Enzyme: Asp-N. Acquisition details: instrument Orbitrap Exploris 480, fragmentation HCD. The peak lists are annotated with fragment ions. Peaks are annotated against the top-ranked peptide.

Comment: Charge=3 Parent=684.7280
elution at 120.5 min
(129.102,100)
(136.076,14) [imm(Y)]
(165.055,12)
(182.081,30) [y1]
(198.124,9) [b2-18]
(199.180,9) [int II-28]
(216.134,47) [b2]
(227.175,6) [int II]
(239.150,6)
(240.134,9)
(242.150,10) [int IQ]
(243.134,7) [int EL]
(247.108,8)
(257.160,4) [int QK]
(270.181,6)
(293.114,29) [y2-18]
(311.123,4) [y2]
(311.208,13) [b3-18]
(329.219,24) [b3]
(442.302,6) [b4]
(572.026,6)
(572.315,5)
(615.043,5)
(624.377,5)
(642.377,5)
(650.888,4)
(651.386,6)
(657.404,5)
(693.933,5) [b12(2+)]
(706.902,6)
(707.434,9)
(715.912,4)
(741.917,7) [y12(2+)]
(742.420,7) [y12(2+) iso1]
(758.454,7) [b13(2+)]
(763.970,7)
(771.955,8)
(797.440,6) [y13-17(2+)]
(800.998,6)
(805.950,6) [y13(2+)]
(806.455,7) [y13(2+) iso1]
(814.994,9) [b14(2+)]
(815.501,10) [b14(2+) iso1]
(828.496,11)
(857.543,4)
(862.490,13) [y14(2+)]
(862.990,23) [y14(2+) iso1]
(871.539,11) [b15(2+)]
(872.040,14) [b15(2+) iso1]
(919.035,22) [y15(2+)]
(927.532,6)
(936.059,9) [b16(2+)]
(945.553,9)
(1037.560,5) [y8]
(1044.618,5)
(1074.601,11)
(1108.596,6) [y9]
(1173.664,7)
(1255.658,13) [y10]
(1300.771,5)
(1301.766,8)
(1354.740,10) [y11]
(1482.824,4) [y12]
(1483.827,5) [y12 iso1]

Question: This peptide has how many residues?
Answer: Residues: 17.

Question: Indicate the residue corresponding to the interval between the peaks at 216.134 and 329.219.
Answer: The residue mass of leucine or isoleucine (L/I) is 113.084, which matches the gap of 113.085.

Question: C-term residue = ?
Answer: Y (tyrosine).

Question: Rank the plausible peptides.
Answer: SKIIQKVFASRKELLEY, 90%